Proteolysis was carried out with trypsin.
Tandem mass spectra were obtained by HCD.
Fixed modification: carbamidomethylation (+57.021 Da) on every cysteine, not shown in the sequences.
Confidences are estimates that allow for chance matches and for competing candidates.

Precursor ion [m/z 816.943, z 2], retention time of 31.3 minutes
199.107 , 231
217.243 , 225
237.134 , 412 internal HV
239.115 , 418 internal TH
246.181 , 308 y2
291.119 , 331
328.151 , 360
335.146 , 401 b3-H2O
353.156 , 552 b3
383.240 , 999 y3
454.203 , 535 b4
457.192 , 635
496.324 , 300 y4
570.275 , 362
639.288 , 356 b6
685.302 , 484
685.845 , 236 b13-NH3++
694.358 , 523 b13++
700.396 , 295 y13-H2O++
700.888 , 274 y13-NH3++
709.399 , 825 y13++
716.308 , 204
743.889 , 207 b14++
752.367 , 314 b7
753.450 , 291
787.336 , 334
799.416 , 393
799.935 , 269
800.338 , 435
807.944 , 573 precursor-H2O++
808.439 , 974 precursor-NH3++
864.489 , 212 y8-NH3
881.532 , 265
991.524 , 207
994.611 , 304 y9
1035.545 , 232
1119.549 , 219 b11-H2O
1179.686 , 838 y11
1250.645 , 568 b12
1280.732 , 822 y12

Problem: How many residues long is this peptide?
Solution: Residues: 15.

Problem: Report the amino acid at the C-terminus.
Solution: That is lysine (K).

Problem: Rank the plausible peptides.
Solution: NTHTGQIQGSLIHVK
Chance of being right: 0.99

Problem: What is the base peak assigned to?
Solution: What appears at m/z 383.240 is y3, namely the last 3 residues (HVK), charge 1+.

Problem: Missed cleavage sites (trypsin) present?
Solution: None were missed.

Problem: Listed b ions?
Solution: b3, b4, b6, b7, b12, b13 and b14.